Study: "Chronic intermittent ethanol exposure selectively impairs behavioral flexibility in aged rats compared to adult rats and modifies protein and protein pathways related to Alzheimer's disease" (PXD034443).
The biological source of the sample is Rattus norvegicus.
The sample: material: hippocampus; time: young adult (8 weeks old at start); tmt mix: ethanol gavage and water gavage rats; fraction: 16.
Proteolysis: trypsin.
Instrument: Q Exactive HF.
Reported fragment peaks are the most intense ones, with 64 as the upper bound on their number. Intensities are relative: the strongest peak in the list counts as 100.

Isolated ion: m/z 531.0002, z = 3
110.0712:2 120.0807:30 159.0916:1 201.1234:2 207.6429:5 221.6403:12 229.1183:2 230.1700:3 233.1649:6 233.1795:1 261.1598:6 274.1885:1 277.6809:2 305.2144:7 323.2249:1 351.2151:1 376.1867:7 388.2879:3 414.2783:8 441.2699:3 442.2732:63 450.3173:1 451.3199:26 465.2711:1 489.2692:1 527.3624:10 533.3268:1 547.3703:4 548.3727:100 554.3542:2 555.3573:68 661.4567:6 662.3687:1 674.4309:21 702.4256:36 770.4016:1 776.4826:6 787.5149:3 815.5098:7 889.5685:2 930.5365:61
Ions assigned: 548.3727: y2, 555.3573: b2, 442.2732: b1, 930.5365: b5, 702.4256: b3, 120.0807: F immonium, 451.3199: y1, 674.4309: a3, 221.6403: b1++, 527.3624: a2, 414.2783: a1, 376.1867: internal-FLD, 305.2144: cleaved tag, 815.5098: b4, 233.1649: internal-LF-CO, 261.1598: internal-LF, 776.4826: y4, 661.4567: y3, 787.5149: a4, 889.5685: y5, 229.1183: internal-LD, 201.1234: internal-LD-CO, 110.0712: H immonium, 489.2692: internal-LFLD
Leading candidate: [+304.2071]-HLFLDLPK[+304.2071] - very strong, 99%
PTMs: a TMTpro tag on the N-terminus and a TMTpro tag on K8 | Chemical formula: C64[13C]14H125N13[15N]4O17 | Precursor error: -0.2 ppm | Share of listed intensity explained: 94% | Bond coverage: 7 of 7 | Protein: Methionine--tRNA ligase, cytoplasmic (Mars1, D3Z941) | Protein's organism: Rattus norvegicus